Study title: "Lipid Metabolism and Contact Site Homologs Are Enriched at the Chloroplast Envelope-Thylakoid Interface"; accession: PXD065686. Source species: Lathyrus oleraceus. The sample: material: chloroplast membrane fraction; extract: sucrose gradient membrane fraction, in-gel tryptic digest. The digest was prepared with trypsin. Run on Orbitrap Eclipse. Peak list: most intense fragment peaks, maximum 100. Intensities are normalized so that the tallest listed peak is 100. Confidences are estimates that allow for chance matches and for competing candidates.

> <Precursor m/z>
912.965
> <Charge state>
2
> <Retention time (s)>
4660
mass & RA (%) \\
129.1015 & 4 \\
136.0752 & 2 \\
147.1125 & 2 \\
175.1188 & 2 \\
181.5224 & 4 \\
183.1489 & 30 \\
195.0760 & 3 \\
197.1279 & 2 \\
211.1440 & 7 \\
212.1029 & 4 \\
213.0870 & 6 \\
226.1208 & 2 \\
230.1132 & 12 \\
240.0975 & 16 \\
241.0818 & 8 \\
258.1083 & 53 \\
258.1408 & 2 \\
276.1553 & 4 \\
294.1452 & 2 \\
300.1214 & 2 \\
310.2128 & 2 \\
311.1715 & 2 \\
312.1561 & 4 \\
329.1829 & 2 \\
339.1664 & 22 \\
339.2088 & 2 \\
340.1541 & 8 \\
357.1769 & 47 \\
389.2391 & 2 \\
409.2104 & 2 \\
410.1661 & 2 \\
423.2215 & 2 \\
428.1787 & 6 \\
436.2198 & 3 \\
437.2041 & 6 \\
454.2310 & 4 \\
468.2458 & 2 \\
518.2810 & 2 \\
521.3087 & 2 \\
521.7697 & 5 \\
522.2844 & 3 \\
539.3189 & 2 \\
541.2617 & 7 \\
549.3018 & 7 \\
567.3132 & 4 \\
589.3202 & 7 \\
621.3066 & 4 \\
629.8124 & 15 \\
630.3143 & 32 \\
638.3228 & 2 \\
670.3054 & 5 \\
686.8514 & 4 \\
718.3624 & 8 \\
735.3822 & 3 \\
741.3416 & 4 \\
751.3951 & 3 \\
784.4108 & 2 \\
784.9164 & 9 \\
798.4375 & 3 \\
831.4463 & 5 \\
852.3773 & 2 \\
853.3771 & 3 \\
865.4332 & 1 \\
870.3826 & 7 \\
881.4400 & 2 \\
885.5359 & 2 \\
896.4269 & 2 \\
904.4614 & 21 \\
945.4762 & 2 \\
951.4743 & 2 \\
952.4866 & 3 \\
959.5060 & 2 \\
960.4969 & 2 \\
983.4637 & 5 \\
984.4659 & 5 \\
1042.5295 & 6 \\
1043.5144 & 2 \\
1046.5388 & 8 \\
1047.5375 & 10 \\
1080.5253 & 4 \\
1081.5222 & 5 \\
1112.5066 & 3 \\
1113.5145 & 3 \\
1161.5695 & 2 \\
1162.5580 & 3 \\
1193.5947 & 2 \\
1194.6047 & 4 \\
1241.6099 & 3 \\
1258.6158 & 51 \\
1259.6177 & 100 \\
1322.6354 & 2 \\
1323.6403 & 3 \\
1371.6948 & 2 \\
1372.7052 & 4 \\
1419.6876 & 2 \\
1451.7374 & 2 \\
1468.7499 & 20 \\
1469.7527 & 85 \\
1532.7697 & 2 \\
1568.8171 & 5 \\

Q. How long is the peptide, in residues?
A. Number of residues: 16.

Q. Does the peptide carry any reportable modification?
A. Modifications to report: none.

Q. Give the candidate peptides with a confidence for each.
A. QEVPIPDSQIEAEIEK 0.99

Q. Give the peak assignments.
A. {"147.1125": "y1", "276.1553": "y2", "389.2391": "y3", "518.2810": "y4", "589.3202": "y5", "718.3624": "y6", "831.4463": "y7", "959.5060": "y8", "1046.5388": "y9", "1161.5695": "y10", "1258.6158": "y11", "629.8124": "y11^2", "1371.6948": "y12", "1468.7499": "y13", "784.4108": "y14^2", "258.1083": "b2", "357.1769": "b3", "454.2310": "b4", "567.3132": "b5", "129.1015": "y1-H2O", "258.1408": "y2-H2O", "1451.7374": "y13-NH3", "240.0975": "b2-H2O", "241.0818": "b2-NH3", "339.1664": "b3-H2O", "340.1541": "b3-NH3", "436.2198": "b4-H2O", "437.2041": "b4-NH3", "549.3018": "b5-H2O", "230.1132": "a2", "329.1829": "a3", "539.3189": "a5", "904.4614": "parent-NH3^2", "183.1489": "internal-PI-CO", "197.1279": "internal-VP", "211.1440": "internal-PI", "213.0870": "internal-PD", "300.1214": "internal-PDS", "310.2128": "internal-VPI", "423.2215": "internal-PIPD", "428.1787": "internal-PDSQ", "541.2617": "internal-PDSQI", "670.3054": "internal-PDSQIE"}

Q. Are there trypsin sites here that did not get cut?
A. No missed sites.